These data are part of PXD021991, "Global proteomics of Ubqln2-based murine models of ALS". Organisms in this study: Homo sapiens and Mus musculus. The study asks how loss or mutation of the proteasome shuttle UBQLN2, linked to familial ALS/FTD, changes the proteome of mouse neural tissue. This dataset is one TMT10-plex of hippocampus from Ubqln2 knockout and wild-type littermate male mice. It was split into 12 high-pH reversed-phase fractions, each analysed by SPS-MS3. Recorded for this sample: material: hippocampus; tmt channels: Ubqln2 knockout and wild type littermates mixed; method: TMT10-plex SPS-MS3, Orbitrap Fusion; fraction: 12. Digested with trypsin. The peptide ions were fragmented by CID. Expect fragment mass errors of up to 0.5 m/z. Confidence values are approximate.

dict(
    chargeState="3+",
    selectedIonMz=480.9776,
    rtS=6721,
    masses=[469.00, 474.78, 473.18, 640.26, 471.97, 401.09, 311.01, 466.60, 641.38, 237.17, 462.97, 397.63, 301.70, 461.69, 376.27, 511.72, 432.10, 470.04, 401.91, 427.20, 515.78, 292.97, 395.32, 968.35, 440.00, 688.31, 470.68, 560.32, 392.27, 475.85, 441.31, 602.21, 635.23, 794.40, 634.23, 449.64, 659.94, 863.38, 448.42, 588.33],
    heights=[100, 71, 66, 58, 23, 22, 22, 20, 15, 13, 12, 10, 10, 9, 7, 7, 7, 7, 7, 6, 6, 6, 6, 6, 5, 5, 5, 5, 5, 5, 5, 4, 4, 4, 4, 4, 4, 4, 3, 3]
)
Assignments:
- y2(2+), 237.17
- y1, 376.27
- b6(2+), 397.63
- y6(2+), 401.09
- b7-H2O(2+), 432.10
- b7(2+), 441.31
- y2, 473.18
- parent-H2O(3+), 474.78
- y3, 560.32
- b4, 640.26
- b4 iso1, 641.38
- b6, 794.40
- b7-H2O, 863.38
Potential peptides:
- (+229.16)-LLLAPGSSPK(+229.16) (0.98)
Mods: a TMT 6/10/11-plex tag on the N-terminus and a TMT 6/10/11-plex tag on K10; Theoretical neutral mass: 1439.9117 Da; Bonds covered: 5 of 9; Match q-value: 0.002; Precursor neutral mass: 1439.911 Da